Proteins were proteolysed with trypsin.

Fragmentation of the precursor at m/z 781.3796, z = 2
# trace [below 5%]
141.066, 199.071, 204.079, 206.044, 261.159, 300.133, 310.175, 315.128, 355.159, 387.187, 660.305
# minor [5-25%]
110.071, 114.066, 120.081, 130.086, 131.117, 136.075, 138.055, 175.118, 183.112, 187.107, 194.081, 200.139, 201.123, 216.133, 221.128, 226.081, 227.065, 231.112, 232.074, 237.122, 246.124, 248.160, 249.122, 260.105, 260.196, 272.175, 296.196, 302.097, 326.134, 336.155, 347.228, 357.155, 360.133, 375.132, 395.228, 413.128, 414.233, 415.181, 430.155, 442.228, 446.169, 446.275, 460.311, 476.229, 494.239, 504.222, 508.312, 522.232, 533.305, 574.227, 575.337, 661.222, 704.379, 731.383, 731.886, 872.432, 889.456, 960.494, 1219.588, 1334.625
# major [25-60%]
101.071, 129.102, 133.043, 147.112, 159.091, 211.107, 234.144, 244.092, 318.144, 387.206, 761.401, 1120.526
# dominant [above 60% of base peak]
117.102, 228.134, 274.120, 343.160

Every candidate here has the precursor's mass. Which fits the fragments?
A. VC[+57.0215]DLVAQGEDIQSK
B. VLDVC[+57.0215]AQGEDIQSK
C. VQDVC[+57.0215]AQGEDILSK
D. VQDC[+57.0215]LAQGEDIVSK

It's C: VQDVC[+57.0215]AQGEDILSK. The number of matched b and y ions is 4 for A, 2 for B, 15 for C and 6 for D.

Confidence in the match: near certain
Interpreted peaks:
147.112	y1
234.144	y2
347.228	y3
460.311	y4
575.337	y5
704.379	y6
761.401	y7
889.456	y8
960.494	y9
1120.526	y10
1219.588	y11
1334.625	y12
228.134	b2
343.160	b3
442.228	b4
129.102	y1-H2O
130.086	y1-NH3
216.133	y2-H2O
872.432	y8-NH3
211.107	b2-NH3
326.134	b3-NH3
200.139	a2
414.233	a4
302.097	internal-GED
315.128	internal-QGE
360.133	internal-C[+57.0215]AQ
375.132	internal-DVC[+57.0215]
415.181	internal-GEDI
430.155	internal-QGED
446.169	internal-DVC[+57.0215]A
101.071	Imm-Q
133.043	Imm-C(cam)